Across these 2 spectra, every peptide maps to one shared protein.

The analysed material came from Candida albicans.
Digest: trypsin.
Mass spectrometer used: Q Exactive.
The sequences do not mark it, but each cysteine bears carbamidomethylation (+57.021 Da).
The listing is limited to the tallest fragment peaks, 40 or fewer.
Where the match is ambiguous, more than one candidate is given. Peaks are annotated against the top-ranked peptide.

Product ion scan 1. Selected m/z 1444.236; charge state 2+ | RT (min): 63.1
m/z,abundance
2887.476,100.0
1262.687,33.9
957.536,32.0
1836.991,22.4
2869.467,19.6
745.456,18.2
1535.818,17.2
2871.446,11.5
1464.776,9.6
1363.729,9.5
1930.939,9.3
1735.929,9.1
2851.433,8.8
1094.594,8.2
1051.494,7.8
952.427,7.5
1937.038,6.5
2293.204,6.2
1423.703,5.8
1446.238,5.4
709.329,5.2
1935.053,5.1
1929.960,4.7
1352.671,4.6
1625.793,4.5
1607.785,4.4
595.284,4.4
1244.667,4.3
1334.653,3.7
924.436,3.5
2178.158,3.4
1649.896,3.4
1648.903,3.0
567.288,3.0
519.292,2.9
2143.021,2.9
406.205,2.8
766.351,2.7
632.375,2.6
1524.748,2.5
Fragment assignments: y4 (406.205), y5 (519.292), y6 (632.375), y7 (745.456), y9 (957.536), y10 (1094.594), y12 (1262.687), y13 (1363.729), y14 (1464.776), y15 (1535.818), y16 (1648.903), y17 (1735.929), y18 (1836.991), y22 (2293.204), b6 (595.284), b7 (709.329), b8 (766.351), b9 (952.427), b10 (1051.494), b13 (1352.671), b14 (1423.703), b15 (1524.748), b16 (1625.793), b19 (1930.939), b21 (2143.021), y12-H2O (1244.667), b13-H2O (1334.653), b16-H2O (1607.785), a6 (567.288), a9 (924.436), p (2887.476), y16 M+1 (1649.896)
Peptide matches:
- GTLEGHNGWVTSLATTPAHPDLLLSGSR, probability 0.99

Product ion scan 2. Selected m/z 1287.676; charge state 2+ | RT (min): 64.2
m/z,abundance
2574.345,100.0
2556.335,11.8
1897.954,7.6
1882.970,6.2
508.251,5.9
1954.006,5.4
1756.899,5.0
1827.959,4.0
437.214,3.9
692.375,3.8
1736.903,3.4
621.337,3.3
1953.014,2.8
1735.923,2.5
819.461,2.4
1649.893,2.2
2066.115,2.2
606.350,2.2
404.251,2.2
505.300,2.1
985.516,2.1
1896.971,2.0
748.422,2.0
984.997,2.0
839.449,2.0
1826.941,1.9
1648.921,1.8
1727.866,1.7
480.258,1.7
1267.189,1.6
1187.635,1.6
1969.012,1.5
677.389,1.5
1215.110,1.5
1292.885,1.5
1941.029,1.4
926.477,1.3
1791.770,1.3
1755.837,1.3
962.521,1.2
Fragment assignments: y4 (404.251), y5 (505.300), y6 (606.350), y7 (677.389), y8 (748.422), y9 (819.461), y16 (1735.923), y17 (1882.970), y18 (1954.006), y22^2 (1187.635), b4 (437.214), b5 (508.251), b6 (621.337), b7 (692.375), b8 (839.449), b9 (926.477), b16 (1826.941), b17 (1897.954), b18 (1969.012), b18^2 (984.997), a5 (480.258), a18 (1941.029), p (2574.345), b16 M+1 (1827.959)
Peptide matches:
- AEVHALAFSPNRYWLAAATTSGIK, probability 0.99

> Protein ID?
Small ribosomal subunit protein RACK1 (ASC1, P83774).

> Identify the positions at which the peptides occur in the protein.
GTLEGHNGWVTSLATTPAHPDLLLSGSR (11-38), AEVHALAFSPNRYWLAAATTSGIK (235-258).

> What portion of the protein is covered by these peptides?
The sequence coverage is 52 of 317 residues, equal to 16%.